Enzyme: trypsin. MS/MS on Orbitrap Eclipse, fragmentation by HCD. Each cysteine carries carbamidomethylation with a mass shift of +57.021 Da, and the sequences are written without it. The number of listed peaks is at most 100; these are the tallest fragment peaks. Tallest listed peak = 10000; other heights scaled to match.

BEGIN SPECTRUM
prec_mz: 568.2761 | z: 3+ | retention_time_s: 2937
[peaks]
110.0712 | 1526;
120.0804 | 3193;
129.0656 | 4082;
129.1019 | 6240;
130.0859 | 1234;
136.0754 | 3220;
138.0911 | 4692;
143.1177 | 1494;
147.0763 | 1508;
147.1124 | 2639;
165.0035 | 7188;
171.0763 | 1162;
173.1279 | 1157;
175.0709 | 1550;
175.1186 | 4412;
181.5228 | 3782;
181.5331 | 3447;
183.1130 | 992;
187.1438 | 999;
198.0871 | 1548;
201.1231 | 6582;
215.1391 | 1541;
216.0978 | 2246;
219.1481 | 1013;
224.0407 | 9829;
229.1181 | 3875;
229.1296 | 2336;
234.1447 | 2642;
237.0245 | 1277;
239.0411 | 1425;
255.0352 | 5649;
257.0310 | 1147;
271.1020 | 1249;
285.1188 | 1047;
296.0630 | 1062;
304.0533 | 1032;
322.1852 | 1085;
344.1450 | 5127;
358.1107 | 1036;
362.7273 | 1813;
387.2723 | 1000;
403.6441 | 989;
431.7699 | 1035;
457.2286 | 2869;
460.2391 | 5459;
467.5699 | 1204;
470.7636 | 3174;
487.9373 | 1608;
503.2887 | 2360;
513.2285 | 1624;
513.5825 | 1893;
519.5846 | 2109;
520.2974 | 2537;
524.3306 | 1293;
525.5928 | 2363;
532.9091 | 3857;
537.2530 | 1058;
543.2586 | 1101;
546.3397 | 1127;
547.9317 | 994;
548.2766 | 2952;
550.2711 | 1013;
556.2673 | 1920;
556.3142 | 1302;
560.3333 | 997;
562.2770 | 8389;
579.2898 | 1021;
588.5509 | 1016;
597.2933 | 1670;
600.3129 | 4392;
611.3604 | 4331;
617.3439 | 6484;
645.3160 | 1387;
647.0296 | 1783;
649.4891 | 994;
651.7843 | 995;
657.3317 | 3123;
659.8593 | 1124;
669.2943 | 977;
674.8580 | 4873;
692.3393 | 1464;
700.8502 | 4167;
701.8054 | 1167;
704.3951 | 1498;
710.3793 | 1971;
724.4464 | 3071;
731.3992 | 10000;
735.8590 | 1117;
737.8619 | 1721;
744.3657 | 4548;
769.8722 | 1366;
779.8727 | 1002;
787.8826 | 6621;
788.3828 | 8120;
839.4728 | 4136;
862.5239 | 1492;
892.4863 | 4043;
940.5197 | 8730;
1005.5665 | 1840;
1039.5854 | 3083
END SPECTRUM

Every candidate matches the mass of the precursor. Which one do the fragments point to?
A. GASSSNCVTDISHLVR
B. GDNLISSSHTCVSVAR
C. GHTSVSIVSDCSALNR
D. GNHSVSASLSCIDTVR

The answer is GASSSNCVTDISHLVR, option A. Count of matched b and y ions: 18 for A, 1 for B, 1 for C and 1 for D.

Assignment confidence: 0.99
Fragment annotation: y8 = 940.5197; precursor-H2O^3 = 562.2770; y14^2 13C = 788.3828; y14^2 = 787.8826; y13^2 = 744.3657; y1 = 175.1186; y10^2 = 600.3129; y5 = 611.3604; y12^2 = 700.8502; y7 = 839.4728; b2 = 129.0656; y8^2 = 470.7636; y11^2 = 657.3317; y9 = 1039.5854; y6 = 724.4464; y9^2 = 520.2974; y14^3 = 525.5928; b3 = 216.0978; y6^2 = 362.7273; b3-H2O = 198.0871; Imm-H = 110.0712; y12-NH3^2 = 692.3393; y4 = 524.3306; y13-NH3^2 = 735.8590; b4-H2O = 285.1188; y3 = 387.2723